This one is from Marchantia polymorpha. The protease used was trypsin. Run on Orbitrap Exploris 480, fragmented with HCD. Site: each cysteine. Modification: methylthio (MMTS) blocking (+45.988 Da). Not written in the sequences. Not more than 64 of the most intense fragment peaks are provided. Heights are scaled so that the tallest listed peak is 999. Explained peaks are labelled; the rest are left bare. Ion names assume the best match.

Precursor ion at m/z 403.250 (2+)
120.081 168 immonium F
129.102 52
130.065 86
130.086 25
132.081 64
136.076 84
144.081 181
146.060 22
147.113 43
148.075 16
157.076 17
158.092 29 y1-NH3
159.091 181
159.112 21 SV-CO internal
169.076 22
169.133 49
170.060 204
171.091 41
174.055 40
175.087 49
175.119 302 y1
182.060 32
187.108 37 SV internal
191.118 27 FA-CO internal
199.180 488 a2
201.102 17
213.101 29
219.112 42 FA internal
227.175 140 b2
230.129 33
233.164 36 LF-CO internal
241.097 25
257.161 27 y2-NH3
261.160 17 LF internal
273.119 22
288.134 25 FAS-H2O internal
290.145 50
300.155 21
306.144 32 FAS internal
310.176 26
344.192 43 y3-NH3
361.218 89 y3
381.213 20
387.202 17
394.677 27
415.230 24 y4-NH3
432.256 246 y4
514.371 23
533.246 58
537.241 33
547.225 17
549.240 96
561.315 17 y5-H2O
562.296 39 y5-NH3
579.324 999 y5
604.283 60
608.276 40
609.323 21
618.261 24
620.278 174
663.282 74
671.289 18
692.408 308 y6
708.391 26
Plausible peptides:
1. ILFASVR 99%
Modified residues: none
Molecular formula: C38H64N10O9
Monoisotopic mass: 804.4858 Da
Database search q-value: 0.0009
Observed mass: 804.485 Da
Residues whose order the peaks leave open: S5-V6